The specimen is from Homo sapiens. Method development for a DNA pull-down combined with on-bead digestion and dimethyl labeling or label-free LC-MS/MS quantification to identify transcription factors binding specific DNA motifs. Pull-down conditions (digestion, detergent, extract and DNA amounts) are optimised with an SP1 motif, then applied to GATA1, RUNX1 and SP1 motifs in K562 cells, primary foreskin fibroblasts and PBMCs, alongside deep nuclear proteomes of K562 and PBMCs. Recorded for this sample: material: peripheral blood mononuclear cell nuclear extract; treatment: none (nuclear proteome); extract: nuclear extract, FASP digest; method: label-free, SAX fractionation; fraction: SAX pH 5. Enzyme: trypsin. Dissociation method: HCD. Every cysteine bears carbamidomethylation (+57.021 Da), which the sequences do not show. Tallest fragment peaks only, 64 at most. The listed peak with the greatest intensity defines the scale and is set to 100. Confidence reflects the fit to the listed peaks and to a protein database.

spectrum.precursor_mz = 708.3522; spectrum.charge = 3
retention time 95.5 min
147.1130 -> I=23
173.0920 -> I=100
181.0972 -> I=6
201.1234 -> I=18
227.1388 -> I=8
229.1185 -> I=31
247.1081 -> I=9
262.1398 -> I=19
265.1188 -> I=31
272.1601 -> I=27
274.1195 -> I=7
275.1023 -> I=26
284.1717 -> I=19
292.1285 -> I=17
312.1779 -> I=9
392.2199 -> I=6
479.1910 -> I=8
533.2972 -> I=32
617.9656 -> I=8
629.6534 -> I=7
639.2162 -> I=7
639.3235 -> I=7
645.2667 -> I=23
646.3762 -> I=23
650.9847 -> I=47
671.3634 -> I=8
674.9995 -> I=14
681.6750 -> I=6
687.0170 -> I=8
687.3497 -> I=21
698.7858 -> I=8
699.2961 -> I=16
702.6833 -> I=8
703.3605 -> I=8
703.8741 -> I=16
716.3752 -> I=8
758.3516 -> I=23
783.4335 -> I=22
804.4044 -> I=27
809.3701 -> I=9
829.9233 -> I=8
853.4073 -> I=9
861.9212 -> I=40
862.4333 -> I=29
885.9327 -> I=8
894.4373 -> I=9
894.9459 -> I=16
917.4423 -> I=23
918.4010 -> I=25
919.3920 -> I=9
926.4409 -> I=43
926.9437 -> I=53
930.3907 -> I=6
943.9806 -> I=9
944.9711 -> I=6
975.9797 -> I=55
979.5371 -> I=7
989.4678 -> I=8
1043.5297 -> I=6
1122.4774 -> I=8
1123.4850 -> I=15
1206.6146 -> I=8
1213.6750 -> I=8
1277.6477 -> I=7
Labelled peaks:
m/z 147.1130: y1 +K
m/z 262.1398: y2 +D
m/z 533.2972: y5 +GTL
m/z 646.3762: y6 +I
m/z 783.4335: y7 +H
m/z 392.2199: y7^2
m/z 1206.6146: y10 +YM[Oxidation]L
m/z 1277.6477: y11 +A
m/z 639.3235: y11^2
m/z 804.4044: y14^2 +SDK
m/z 861.9212: y15^2 +D
m/z 926.4409: y16^2 +E
m/z 617.9656: y16^3
m/z 975.9797: y17^2 +V
m/z 650.9847: y17^3
m/z 173.0920: b2 +TA
m/z 272.1601: b3 +V
m/z 829.9233: y15-CH4SO^2
m/z 853.4073: y15-NH3^2
m/z 894.4373: y16-CH4SO^2
m/z 917.4423: y16-H2O^2
m/z 943.9806: y17-CH4SO^2
m/z 687.0170: precursor-CH4SO^3
m/z 201.1234: int. VE-CO
m/z 229.1185: int. VE
m/z 894.9459: y16-CH4SO^2 isotope
m/z 926.9437: y16^2 isotope
Shortlist: {"TAVEDSDKAYM[Oxidation]LHIGTLDK": "99%"}
Modifications: oxidation on M11; Chemical formula: C91H147N23O33S; Calculated mass: 2122.0252 Da; Mass error: +4.5 ppm; Backbone bonds with an ion: 11 of 18; Protein match: Proline-serine-threonine phosphatase-interacting protein 2 (PSTPIP2, Q9H939); Location: 182-200; Order not shown by the fragments: T1-A2, S6-K8, Y10-L12, G15-L17